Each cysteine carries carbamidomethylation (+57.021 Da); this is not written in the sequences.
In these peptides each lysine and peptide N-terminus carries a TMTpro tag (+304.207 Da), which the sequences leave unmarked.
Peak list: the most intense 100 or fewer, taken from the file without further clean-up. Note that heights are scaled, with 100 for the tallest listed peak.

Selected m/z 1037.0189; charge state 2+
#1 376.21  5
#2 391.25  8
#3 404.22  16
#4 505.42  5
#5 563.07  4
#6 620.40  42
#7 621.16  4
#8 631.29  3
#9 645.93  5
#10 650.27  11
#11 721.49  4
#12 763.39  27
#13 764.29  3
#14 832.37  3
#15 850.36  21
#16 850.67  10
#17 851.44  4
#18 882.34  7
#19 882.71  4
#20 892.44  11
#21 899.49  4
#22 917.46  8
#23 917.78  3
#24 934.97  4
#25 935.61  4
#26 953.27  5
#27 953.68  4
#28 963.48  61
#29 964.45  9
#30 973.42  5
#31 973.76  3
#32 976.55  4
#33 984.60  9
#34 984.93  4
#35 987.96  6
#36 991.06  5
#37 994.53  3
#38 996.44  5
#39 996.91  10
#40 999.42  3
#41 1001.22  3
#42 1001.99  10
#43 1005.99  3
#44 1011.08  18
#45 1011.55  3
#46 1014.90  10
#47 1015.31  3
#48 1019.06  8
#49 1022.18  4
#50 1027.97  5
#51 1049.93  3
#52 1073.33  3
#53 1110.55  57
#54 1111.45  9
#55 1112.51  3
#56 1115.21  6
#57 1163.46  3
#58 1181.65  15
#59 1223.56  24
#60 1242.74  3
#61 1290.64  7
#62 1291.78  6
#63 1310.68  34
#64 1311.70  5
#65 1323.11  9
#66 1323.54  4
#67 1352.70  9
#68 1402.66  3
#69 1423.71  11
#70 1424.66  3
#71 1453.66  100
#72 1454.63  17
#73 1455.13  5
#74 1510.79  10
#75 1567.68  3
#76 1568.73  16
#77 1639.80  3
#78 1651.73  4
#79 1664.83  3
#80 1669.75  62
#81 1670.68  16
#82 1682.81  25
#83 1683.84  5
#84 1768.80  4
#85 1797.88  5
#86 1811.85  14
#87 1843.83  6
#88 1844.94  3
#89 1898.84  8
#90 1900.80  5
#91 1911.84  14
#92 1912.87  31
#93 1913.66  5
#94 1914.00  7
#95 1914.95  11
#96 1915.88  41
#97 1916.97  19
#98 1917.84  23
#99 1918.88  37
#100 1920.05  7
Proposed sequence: VTDTELFAELSGDESR
Estimated confidence: 0.99
Elemental formula: C82[13C]7H142N20[15N]2O34 | Precursor mass error: -0.1 ppm | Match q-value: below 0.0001 | Taxon: Streptomyces formicae | Precursor neutral mass: 2072.023 Da | Stretches of unproven order: L6-A8
Interpreted peaks: y_13 at 1453.66, y_15 at 1669.75, b_6 or y_9 at 963.48, b_7 or y_10 at 1110.55, b_3 at 620.40, b_9 at 1310.68, y_7 at 763.39, b_13 at 1682.81, y_11 at 1223.56, b_5 at 850.36, y_13 M+1 at 1454.63, y_14 at 1568.73, b_1 at 404.22, y_15 M+1 at 1670.68, b_8 at 1181.65, b_14 at 1811.85, b_10 at 1423.71, y_6 at 650.27, y_8 at 892.44, b_11 at 1510.79, y_12 at 1352.70, y_3 at 391.25, b_15 at 1898.84, a_1 at 376.21, b_13 M+1 at 1683.84, b_9 M+1 at 1311.70, p-H2O^2+ at 1027.97, b_2 at 505.42, y_15-H2O at 1651.73, b_4 at 721.49, y_5 at 563.07, a_6 at 935.61, b_13-H2O at 1664.83, b_5-H2O at 832.37, y_7 M+1 at 764.29, b_10 M+1 at 1424.66, b_12 at 1567.68

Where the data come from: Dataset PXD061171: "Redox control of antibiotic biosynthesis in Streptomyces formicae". Origin (species): Streptomyces formicae. Experimental condition: material: whole-cell biomass; medium: SFM agar; time: 5 days growth. The digestion used trypsin. Mass spectrometer Orbitrap Eclipse, fragmentation CID. The fragment scans are low resolution (about ±0.5 m/z).